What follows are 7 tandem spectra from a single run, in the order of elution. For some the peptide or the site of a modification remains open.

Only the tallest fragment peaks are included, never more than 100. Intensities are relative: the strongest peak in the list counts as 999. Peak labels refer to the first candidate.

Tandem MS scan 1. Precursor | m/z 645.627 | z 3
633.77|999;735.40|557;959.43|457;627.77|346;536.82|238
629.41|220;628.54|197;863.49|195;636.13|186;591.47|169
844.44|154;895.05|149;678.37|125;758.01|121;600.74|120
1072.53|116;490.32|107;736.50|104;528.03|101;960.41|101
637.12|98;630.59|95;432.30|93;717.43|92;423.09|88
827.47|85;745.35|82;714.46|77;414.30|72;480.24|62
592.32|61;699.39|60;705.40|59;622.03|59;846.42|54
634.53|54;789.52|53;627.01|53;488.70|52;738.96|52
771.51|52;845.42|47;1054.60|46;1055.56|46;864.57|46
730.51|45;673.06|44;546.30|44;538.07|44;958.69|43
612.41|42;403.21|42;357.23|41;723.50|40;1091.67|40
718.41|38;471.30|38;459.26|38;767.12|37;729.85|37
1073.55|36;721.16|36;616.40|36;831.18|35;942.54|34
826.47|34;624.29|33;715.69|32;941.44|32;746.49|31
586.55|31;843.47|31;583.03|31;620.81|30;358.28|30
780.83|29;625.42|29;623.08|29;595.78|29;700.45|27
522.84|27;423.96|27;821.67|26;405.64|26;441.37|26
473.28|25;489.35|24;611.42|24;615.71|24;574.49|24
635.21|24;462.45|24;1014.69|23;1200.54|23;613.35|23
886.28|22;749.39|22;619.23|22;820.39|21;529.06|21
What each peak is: 403.21 is y3 +QQK, 490.32 is y4 +S, 591.47 is y5 +T, 678.37 is y6 +S, 735.40 is y7 +G, 863.49 is y8 +Q, 432.30 is y8²⁺, 1091.67 is y10 +DI, 546.30 is y10²⁺, 738.96 is y14²⁺, 459.26 is b4, 745.35 is b7 +GND, 844.44 is b8 +V, 959.43 is b9 +D, 1072.53 is b10 +I, 536.82 is b10²⁺, 1200.54 is b11 +Q, 600.74 is b11²⁺, 629.41 is b12²⁺ +G, 895.05 is b17²⁺, 717.43 is y7-H2O, 827.47 is b8-NH3, 528.03 is b10-H2O²⁺, 758.01 is b15-H2O²⁺, 592.32 is y5 13C, 736.50 is y7 13C, 746.49 is b7 13C, 864.57 is y8 13C, 960.41 is b9 13C
Sequence: N(deam)NQTGNDVDIQGSTSQQK
Reliability: 0.55
Other contenders: NN(deam)QTGNDVDIQGSTSQQK (0.30); NNQ(deam)TGNDVDIQGSTSQQK (0.05)
These differ only in where the modification sits.
Protein's organism: Butyrivibrio fibrisolvens

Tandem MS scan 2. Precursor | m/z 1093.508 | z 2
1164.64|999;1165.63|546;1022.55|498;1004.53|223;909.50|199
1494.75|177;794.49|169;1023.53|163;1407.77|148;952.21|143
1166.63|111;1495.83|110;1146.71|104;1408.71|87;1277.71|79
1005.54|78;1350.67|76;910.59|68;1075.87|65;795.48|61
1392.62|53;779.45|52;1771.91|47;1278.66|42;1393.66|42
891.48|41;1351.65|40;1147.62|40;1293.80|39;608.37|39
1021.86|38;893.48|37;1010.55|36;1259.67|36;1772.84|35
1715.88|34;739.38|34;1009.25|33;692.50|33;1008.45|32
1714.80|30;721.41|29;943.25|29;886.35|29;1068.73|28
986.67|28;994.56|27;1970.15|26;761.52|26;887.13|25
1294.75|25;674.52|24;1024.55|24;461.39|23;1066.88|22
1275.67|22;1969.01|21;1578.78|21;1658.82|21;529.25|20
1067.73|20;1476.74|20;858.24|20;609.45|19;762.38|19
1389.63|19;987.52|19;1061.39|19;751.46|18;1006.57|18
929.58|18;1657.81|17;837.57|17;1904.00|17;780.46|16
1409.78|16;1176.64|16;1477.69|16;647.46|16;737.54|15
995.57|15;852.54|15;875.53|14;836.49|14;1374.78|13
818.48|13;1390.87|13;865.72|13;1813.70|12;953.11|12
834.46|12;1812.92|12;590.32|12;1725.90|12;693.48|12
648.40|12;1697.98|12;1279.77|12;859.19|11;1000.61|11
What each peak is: 461.39 is y5, 608.37 is y6 +F, 794.49 is y8 +GE, 909.50 is y9 +N(deam), 1010.55 is y10 +T, 1164.64 is y12 +PG, 1293.80 is y13 +E, 1350.67 is y14 +G, 1407.77 is y15 +G, 1494.75 is y16 +S, 1714.80 is y18 +GY, 1771.91 is y19 +G, 952.21 is y20²⁺ +M, 1008.45 is y21²⁺ +I, 529.25 is b6, 692.50 is b7 +Y, 779.45 is b8 +S, 893.48 is b10 +GG, 1022.55 is b11 +E, 1176.64 is b13 +PG, 1277.71 is b14 +T, 1392.62 is b15 +N(deam), 1578.78 is b17 +GE, 1969.01 is b21, 891.48 is y9-H2O, 1146.71 is y12-H2O, 1275.67 is y13-H2O, 1476.74 is y16-H2O, 674.52 is b7-H2O, 761.52 is b8-H2O, 1004.53 is b11-H2O, 1259.67 is b14-H2O, 994.56 is a11, 609.45 is y6 13C, 693.48 is b7 13C, 780.46 is b8 13C, 795.48 is y8 13C, 910.59 is y9 13C, 1023.53 is b11 13C, 1165.63 is y12 13C, 1278.66 is b14 13C, 1294.75 is y13 13C, 1351.65 is y14 13C, 1393.66 is b15 13C, 1408.71 is y15 13C, 1495.83 is y16 13C, 1715.88 is y18 13C, 1772.84 is y19 13C, 1970.15 is b21 13C
Sequence: GLIMGGYSGGEPGTN(deam)GEFSGVAK
Reliability: 0.99
Calculated monoisotopic mass: 2184.9997 Da
Bond coverage: 16 of 22
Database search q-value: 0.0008
Protein's organism: Butyrivibrio fibrisolvens

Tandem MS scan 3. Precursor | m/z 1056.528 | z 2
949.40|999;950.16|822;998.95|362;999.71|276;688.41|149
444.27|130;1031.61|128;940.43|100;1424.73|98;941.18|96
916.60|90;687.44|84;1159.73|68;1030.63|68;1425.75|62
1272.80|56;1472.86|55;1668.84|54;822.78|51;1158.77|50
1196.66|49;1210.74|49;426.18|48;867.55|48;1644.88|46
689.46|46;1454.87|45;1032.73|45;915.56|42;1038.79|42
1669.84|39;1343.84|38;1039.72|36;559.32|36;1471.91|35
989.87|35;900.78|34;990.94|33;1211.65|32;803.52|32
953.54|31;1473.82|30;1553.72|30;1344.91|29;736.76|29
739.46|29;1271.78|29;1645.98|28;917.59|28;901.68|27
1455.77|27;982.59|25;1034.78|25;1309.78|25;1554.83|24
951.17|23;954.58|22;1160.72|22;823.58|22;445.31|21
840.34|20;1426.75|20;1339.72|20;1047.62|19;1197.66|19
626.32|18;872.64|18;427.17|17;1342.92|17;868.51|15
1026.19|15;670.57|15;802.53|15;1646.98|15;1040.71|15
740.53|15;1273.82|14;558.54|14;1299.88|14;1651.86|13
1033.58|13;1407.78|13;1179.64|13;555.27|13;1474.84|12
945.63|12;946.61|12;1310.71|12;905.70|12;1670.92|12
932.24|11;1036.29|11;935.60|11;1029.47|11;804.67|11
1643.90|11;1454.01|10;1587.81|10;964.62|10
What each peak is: 444.27 is y4, 559.32 is y5 +N(deam), 688.41 is y6 +E, 803.52 is y7 +D, 916.60 is y8 +L, 1031.61 is y9 +D, 1159.73 is y10 +K, 1272.80 is y11 +L, 1343.84 is y12 +A, 1472.86 is y13 +E, 1644.88 is y15 +GD, 949.40 is y18²⁺ +PGV, 998.95 is y19²⁺ +V, 840.34 is b9, 953.54 is b10 +L, 1196.66 is b12 +KD, 1309.78 is b13 +L, 1424.73 is b14 +D, 1553.72 is b15 +E, 1668.84 is b16 +N(deam), 1454.87 is y13-H2O, 940.43 is y18-H2O²⁺, 445.31 is y4 13C, 689.46 is y6 13C, 804.67 is y7 13C, 917.59 is y8 13C, 954.58 is b10 13C, 1032.73 is y9 13C, 1160.72 is y10 13C, 1197.66 is b12 13C, 1273.82 is y11 13C, 1310.71 is b13 13C, 1344.91 is y12 13C, 1425.75 is b14 13C, 1473.82 is y13 13C, 1554.83 is b15 13C, 1645.98 is y15 13C, 1669.84 is b16 13C
Sequence: DVPGVGDEALKDLDEN(deam)GVIR
Reliability: 0.98
Calculated monoisotopic mass: 2111.0382 Da
Bond coverage: 13 of 19
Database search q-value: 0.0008
Protein's organism: Butyrivibrio fibrisolvens

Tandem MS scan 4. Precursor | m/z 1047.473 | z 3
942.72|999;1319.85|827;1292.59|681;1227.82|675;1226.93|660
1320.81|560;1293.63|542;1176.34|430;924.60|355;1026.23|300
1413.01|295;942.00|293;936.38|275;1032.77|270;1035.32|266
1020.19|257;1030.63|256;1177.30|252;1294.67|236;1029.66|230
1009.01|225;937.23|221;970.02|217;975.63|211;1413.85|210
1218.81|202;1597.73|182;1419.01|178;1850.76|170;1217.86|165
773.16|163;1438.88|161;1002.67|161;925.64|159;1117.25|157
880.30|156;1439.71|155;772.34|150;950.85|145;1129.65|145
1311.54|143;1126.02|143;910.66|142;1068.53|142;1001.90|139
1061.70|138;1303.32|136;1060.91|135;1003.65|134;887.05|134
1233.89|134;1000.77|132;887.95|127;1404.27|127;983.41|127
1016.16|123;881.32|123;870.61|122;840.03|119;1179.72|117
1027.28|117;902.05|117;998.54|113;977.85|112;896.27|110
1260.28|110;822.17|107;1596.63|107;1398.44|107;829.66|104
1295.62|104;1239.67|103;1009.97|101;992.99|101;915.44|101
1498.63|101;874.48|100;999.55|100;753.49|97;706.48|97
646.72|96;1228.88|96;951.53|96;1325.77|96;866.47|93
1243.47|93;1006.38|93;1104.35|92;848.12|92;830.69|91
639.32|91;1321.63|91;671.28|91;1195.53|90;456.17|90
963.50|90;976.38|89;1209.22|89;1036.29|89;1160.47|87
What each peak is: 963.50 is y8, 1195.53 is y10 +MT, 1292.59 is y11 +P, 772.34 is y13²⁺ +NH, 951.53 is y16²⁺ +KN(deam)D, 1061.70 is y18²⁺ +GY, 1126.02 is y19²⁺ +E, 1176.34 is y20²⁺ +T, 1226.93 is y21²⁺ +T, 1319.85 is y22²⁺ +W, 942.72 is y23³⁺ +W, 1239.67 is b10, 1597.73 is b13 +KN(deam)D, 924.60 is b15²⁺ +NH, 1293.63 is y11 13C
Sequence: DTVWWTTEGYKN(deam)DNHPMTEETWATVK
Reliability: 0.55
Other contenders: DTVWWTTEGYKNDN(deam)HPMTEETWATVK (0.25); DTVWWTTEGYKNDNHPMTEETWATVK at M+1 (0.10)
Protein's organism: Butyrivibrio fibrisolvens

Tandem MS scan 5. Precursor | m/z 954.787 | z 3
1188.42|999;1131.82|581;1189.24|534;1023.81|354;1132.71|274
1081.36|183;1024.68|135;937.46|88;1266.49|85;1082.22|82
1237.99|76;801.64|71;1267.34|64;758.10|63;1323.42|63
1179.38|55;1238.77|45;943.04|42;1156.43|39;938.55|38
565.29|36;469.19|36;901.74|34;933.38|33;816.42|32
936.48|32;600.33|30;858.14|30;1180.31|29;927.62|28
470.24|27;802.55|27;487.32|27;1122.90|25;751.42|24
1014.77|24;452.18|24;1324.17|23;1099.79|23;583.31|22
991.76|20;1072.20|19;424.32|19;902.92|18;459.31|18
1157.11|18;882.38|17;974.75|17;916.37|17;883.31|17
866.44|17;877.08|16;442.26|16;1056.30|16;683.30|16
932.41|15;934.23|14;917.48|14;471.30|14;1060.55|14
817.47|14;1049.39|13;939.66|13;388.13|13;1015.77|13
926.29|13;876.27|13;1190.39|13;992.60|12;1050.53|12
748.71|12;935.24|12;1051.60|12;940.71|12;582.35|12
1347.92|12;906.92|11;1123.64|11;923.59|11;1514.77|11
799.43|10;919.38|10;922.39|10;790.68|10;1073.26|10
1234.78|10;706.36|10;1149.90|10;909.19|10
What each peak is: 565.29 is y5, 751.42 is y7 +AD, 937.46 is y9 +AD, 758.10 is y14²⁺, 801.64 is y15²⁺ +S, 858.14 is y16²⁺ +L, 901.74 is y17²⁺ +S, 1023.81 is y19²⁺ +PF, 1081.36 is y20²⁺ +D, 1131.82 is y21²⁺ +T, 1188.42 is y22²⁺ +I, 1266.49 is y24²⁺ +GV, 1323.42 is y25²⁺ +N, 487.32 is b5, 600.33 is b6 +I, 816.42 is b8 +TD, 583.31 is b6-NH3, 817.47 is b8 13C, 938.55 is y9 13C
Sequence: SENGVITDPFSLSPEHTLADADSLM(ox)AK at M+1
Reliability: 0.98
Calculated monoisotopic mass: 2860.3437 Da
Bond coverage: 13 of 26
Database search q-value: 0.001
Protein's organism: Butyrivibrio fibrisolvens

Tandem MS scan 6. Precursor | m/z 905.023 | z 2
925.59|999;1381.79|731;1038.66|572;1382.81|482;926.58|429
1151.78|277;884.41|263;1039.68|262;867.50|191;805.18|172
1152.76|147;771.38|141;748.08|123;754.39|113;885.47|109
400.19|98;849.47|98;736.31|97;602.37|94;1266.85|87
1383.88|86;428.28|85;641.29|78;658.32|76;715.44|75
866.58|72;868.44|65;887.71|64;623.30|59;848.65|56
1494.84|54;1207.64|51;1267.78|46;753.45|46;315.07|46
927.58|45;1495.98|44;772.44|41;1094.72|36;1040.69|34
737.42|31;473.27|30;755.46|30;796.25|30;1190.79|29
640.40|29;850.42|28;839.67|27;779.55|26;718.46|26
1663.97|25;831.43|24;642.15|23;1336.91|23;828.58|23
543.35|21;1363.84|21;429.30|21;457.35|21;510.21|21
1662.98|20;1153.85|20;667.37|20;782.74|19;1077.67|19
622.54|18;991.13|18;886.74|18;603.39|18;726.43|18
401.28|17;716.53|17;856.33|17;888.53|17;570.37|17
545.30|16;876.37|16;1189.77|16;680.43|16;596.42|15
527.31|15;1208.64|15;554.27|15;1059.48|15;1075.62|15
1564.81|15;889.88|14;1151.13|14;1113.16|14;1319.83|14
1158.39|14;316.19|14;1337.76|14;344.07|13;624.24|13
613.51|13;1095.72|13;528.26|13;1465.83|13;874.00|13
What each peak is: 473.27 is y4, 602.37 is y5 +E, 715.44 is y6 +L, 828.58 is y7 +L, 925.59 is y8 +P, 1038.66 is y9 +L, 1151.78 is y10 +I, 1266.85 is y11 +D, 1381.79 is y12 +N(deam), 1494.84 is y13 +I, 748.08 is y13²⁺, 805.18 is y14²⁺ +N, 848.65 is y15²⁺ +S, 315.07 is b3 +ISN, 428.28 is b4 +I, 543.35 is b5 +N(deam), 658.32 is b6 +D, 771.38 is b7 +I, 884.41 is b8 +L, 1094.72 is b10 +PL, 1207.64 is b11 +L, 1662.98 is b15, 1363.84 is y12-H2O, 640.40 is b6-H2O, 641.29 is b6-NH3, 753.45 is b7-H2O, 754.39 is b7-NH3, 866.58 is b8-H2O, 867.50 is b8-NH3, 1190.79 is b11-NH3, 400.19 is a4, 429.30 is b4 13C, 603.39 is y5 13C, 642.15 is b6-NH3 13C, 716.53 is y6 13C, 755.46 is b7-NH3 13C, 772.44 is b7 13C, 868.44 is b8-NH3 13C, 885.47 is b8 13C, 926.58 is y8 13C, 1039.68 is y9 13C, 1095.72 is b10 13C, 1152.76 is y10 13C, 1208.64 is b11 13C, 1267.78 is y11 13C, 1382.81 is y12 13C, 1495.98 is y13 13C, 1663.97 is b15 13C
Sequence: ISNIN(deam)DILPLLEQVVK
Reliability: 0.98
Calculated monoisotopic mass: 1808.0295 Da
Bond coverage: 13 of 15
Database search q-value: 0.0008
Protein's organism: Butyrivibrio fibrisolvens

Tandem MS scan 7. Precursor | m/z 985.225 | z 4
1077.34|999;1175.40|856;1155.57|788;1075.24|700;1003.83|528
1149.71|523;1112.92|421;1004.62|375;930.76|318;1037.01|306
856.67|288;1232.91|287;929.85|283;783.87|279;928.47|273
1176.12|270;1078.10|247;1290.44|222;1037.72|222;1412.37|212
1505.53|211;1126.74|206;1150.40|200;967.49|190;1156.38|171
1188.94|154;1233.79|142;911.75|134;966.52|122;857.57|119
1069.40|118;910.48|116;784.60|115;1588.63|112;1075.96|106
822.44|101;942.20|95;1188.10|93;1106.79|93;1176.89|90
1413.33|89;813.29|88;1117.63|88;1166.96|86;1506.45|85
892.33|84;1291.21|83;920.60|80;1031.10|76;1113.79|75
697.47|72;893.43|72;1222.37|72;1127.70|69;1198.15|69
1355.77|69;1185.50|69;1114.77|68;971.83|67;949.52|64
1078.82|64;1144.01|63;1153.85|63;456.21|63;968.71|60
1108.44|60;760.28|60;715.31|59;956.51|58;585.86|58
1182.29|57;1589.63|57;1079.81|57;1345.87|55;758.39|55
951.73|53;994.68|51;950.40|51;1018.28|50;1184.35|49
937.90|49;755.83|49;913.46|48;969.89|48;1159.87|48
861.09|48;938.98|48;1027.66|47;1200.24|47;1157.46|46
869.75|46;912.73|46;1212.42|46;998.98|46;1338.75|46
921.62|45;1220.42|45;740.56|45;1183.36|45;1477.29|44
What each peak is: 920.60 is y8, 856.67 is y15²⁺, 1077.34 is y18²⁺ +FFF, 1126.74 is y19²⁺ +V, 1175.40 is y20²⁺ +P, 783.87 is y20³⁺, 1232.91 is y21²⁺ +D, 822.44 is y21³⁺, 1290.44 is y22²⁺ +D, 1412.37 is y24²⁺ +DE, 1505.53 is y26²⁺ +GE, 1037.01 is y27³⁺ +V, 1075.24 is y28³⁺ +N, 1112.92 is y29³⁺ +L, 1155.57 is y30³⁺ +Q, 715.31 is b7, 928.47 is b9 +NV, 1588.63 is b15, 966.52 is b18²⁺ +PVF, 760.28 is y6-H2O, 1117.63 is y19-H2O²⁺, 456.21 is b5-H2O, 910.48 is b9-H2O, 967.49 is b10-H2O, 1003.83 is y17²⁺ or y26³⁺, 921.62 is y8 13C, 1589.63 is b15 13C
Sequence: DGTTVQLNVGEDEDDPVFFFSDLLIHLAAEQMDKK at M+1
Reliability: 0.70
Other contenders: DGTTVQLNVGEDEDDPVFFFSDLLIHLAAEQ(deam)MDKK (0.10)
The extra dalton could be deamidation or an isotope peak.

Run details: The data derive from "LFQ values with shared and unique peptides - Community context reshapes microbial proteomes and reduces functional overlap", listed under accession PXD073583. The sample: medium: YCFA medium. Proteins were proteolysed with trypsin. Fragmentation | CID. Fragments were measured at unit resolution, so match them within 0.5 m/z.